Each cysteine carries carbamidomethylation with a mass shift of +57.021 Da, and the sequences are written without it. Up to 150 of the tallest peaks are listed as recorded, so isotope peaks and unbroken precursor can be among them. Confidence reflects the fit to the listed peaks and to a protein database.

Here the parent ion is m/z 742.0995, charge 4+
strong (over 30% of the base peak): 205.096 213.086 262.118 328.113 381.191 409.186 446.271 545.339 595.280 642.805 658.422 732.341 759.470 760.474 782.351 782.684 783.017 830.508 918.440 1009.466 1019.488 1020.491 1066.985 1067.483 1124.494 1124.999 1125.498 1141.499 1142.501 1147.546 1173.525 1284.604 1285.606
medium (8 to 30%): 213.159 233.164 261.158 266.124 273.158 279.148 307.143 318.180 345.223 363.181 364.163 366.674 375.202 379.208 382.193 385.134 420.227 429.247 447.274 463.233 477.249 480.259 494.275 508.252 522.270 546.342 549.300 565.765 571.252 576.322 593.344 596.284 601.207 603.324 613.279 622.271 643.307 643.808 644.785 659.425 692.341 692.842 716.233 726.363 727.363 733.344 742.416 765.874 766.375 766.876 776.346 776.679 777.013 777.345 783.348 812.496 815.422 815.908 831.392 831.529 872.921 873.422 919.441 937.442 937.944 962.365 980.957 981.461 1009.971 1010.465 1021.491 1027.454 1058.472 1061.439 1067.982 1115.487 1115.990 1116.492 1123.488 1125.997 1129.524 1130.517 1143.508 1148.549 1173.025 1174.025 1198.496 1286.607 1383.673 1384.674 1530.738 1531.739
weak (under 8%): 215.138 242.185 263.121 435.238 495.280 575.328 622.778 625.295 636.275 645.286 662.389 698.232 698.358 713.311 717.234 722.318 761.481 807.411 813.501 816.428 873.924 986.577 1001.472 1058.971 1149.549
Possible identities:
* GFGFIVPDDGSEDVFVHQTSVHSEGFR (very strong, 99%)
Mods: none
Formula: C133H189N35O43
Calculated mass: 2964.3678 Da
Protein match: CSD domain-containing protein (PTTT1_LOCUS14090, A0A8J9X2F9)
Position in protein: 19-45
Taxon: Phaeodactylum tricornutum
Measured neutral mass: 2964.369 Da
Residues whose order the peaks leave open: G1-F2, D13-V14, S20-V21, G25-R27
Assignments:
782.68 y21+++ isotope
262.12 b3
1019.49 y9
782.35 y21+++
1284.60 y11
1124.49 y20++
1147.55 y10
381.19 a4
205.10 b2
1125.00 y20++ isotope
642.81 y11++
783.02 y21+++ 2nd isotope
732.34 y6
1067.48 y19++ isotope
1285.61 y11 isotope
213.09 internal PD
595.28 y5
1009.47 y18++
1125.50 y20++ 2nd isotope
409.19 b4
1066.99 y19++
328.11 internal PDD
918.44 y8
1173.53 y21++ isotope
1020.49 y9 isotope
643.31 y11++ isotope
1009.97 y18++ isotope
1148.55 y10 isotope
318.18 internal GFI
1173.03 y21++
494.28 a5
765.87 y13++
1067.98 y19++ 2nd isotope
508.25 y4
379.21 y3
1010.47 y18++ 2nd isotope
1174.03 y21++ 2nd isotope
1383.67 y12
872.92 y15++
766.38 y13++ isotope
522.27 b5
733.34 y6 isotope
692.34 y12++
783.35 y21+++ 3rd isotope
1115.99 y20-NH3++
873.42 y15++ isotope
233.16 internal FI-CO
919.44 y8 isotope
1530.74 y13
937.44 y16++
1130.52 y10-NH3
937.94 y16++ isotope
382.19 a4 isotope
1286.61 y11 2nd isotope
1531.74 y13 isotope
261.16 internal FI
981.46 y17++ isotope
1384.67 y12 isotope
1126.00 y20++ 3rd isotope
565.77 y10-NH3++
266.12 internal HQ
980.96 y17++
643.81 y11++ 2nd isotope
596.28 y5 isotope
1058.47 y19-NH3++
1115.49 y20-H2O++
1021.49 y9 2nd isotope
603.32 b6-H2O
692.84 y12++ isotope
601.21 internal PDDGSE
366.67 y6++
1116.49 y20-NH3++ isotope
213.16 internal IV
766.88 y13++ 2nd isotope
385.13 internal PDDG
1058.97 y19-NH3++ isotope
1149.55 y10 2nd isotope
1001.47 y9-H2O
263.12 b3 isotope
873.92 y15++ 2nd isotope
495.28 a5 isotope
625.30 y16+++

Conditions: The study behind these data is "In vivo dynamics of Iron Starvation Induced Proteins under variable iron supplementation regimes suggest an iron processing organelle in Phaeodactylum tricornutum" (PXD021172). The origin of the sample is Phaeodactylum tricornutum. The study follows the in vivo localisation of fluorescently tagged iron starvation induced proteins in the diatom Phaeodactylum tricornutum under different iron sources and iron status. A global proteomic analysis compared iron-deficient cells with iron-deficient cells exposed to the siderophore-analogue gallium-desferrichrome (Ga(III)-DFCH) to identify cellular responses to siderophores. Experimental condition: material: cells. The proteins were cleaved with trypsin. MS instrument: Q Exactive Plus.